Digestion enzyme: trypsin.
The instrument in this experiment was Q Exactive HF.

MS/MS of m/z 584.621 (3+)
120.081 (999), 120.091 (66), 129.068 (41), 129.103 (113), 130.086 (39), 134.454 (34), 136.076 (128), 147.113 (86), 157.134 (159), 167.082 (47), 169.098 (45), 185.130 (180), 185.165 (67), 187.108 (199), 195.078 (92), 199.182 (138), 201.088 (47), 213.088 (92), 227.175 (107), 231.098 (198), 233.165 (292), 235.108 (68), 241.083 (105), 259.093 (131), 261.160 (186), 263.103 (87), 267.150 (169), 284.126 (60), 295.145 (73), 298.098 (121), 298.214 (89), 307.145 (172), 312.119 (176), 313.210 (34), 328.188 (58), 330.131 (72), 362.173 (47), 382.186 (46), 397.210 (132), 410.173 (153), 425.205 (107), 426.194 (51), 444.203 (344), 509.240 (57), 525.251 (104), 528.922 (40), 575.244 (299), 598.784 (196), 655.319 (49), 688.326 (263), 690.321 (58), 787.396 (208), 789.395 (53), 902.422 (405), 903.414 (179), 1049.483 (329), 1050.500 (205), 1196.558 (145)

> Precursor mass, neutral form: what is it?
1750.841 Da, calculated as (m/z − 1.00728) × 3.

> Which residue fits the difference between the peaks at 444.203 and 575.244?
Measured gap 131.041 versus residue mass 131.040: a match to methionine (M).

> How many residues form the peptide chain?
The peptide is 14 residues long.

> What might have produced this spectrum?
EEALILFDVFMHC[+57.0215]K
Chance of being right: 0.95

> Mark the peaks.
Imm-F at 120.081, y1-H2O at 129.103, y1-NH3 at 130.086, y1 at 147.113, a2 at 231.098, b2-H2O at 241.083, b2 at 259.093, int(ALI) at 298.214, y2 at 307.145, b3-H2O at 312.119, b3 at 330.131, int(FDV) at 362.173, b4-H2O at 425.205, y3-H2O at 426.194, y3 at 444.203, int(FDVF) at 509.240, y4 at 575.244, y9²⁺ at 598.784, y9 at 1196.558

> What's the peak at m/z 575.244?
At m/z 575.244: y4, corresponding to the last 4 residues (MHCK), charge 1+.

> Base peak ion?
The peak at m/z 120.081 belongs to Imm-F, i.e. the immonium ion of phenylalanine.

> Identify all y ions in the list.
y1, y2, y3, y4 and y9.